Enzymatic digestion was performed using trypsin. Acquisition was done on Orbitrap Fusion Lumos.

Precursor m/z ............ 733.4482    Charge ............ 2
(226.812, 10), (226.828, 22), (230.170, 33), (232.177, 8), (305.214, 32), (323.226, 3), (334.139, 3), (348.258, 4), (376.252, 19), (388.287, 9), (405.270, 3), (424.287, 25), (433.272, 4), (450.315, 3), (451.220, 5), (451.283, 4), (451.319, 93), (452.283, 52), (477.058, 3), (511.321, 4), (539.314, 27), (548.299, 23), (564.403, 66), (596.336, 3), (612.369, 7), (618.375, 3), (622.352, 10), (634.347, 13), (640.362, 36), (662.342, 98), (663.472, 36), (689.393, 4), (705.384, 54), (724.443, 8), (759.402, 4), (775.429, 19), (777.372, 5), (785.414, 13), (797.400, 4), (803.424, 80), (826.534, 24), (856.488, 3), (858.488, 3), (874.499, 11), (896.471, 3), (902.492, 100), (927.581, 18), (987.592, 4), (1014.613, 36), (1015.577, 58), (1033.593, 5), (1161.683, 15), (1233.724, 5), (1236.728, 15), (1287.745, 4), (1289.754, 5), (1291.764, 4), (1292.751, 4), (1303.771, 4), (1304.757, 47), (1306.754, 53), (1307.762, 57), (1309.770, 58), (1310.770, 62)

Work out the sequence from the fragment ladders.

The precursor's neutral mass is 1464.882 Da, given m/z 733.4482 and charge 2+.

The y-ion series, read from the C-terminus, with a start of 19.018 (water plus a proton):
y1 451.319: +432.301 = K(+304.21)
y2 564.403: +113.084 = L/I
y3 663.472: +99.069 = V
y4 826.534: +163.062 = Y
y5 927.581: +101.047 = T
y6 1014.613: +87.032 = S
The gap from the last y ion to the whole peptide (MH+) is 451.28, which corresponds to F with the terminal +304.21

b series, read from the N-terminus, beginning at a proton (1.007):
b1 452.283: +451.276 = F with the terminal +304.21
b2 539.314: +87.031 = S
b3 640.362: +101.048 = T
b4 803.424: +163.062 = Y
b5 902.492: +99.068 = V
b6 1015.577: +113.085 = L/I
Gap from the last b ion to MH+ - H2O: 432.30 = K(+304.21)

The spectrum matches [TMTpro]-FSTYVIK[TMTpro], whose calculated mass is 1464.884 Da. The ladders do not distinguish L from I.

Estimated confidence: confident
Peak identities:
451.319  y1
564.403  y2
663.472  y3
826.534  y4
927.581  y5
1014.613  y6
452.283  b1
539.314  b2
640.362  b3
803.424  b4
902.492  b5
1015.577  b6
622.352  b3-H2O
785.414  b4-H2O
424.287  a1
511.321  a2
612.369  a3
775.429  a4
874.499  a5
724.443  prec-H2O^2
451.220  int STYV
305.214  intact tag